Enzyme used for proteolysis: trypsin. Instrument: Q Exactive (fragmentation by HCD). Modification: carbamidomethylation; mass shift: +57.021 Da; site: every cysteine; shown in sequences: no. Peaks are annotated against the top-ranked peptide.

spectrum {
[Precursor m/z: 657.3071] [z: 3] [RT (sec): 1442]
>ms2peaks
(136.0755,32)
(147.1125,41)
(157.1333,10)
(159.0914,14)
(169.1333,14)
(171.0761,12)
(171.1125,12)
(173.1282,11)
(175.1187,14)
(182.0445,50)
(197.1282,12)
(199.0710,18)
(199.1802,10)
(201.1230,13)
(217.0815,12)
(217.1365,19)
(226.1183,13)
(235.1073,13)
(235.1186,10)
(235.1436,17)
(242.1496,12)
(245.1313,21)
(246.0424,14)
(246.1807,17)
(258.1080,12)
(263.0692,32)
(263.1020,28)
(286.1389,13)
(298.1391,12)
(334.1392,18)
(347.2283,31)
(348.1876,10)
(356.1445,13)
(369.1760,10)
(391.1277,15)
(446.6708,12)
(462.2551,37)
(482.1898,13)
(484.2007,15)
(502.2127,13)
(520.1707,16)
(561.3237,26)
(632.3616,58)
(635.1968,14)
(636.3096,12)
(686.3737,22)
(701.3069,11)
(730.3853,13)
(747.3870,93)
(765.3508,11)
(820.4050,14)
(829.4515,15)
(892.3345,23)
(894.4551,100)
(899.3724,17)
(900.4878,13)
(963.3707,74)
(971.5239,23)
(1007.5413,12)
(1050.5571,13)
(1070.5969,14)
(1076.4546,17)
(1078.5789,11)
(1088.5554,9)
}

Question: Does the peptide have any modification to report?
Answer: Yes: oxidation on M2.

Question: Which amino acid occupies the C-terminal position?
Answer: K, lysine.

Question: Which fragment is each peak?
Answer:
m/z 147.1125: y1 +K
m/z 246.1807: y2 +V
m/z 347.2283: y3 +T
m/z 462.2551: y4 +D
m/z 561.3237: y5 +V
m/z 632.3616: y6 +A
m/z 747.3870: y7 +D
m/z 894.4551: y8 +F
m/z 1007.5413: y9 +I
m/z 1078.5789: y10 +A
m/z 263.0692: b2 +DM[+15.9949]
m/z 391.1277: b3 +Q
m/z 520.1707: b4 +E
m/z 635.1968: b5 +D
m/z 892.3345: b7 +KE
m/z 446.6708: b7(2+)
m/z 963.3707: b8 +A
m/z 482.1898: b8(2+)
m/z 1076.4546: b9 +I
m/z 199.0710: b2-CH4SO
m/z 899.3724: b8-CH4SO
m/z 171.1125: internal AV
m/z 173.1282: internal TV-CO
m/z 201.1230: internal TV
m/z 217.0815: internal DT
m/z 235.1073: internal FD-CO
m/z 258.1080: internal QE
m/z 263.1020: internal FD
m/z 286.1389: internal DAV
m/z 334.1392: internal FDA
m/z 502.2127: internal EDKE

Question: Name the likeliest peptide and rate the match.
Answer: DM[+15.9949]QEDKEAIFDAVDTVK
Confidence: 0.99
Lower-ranked matches: -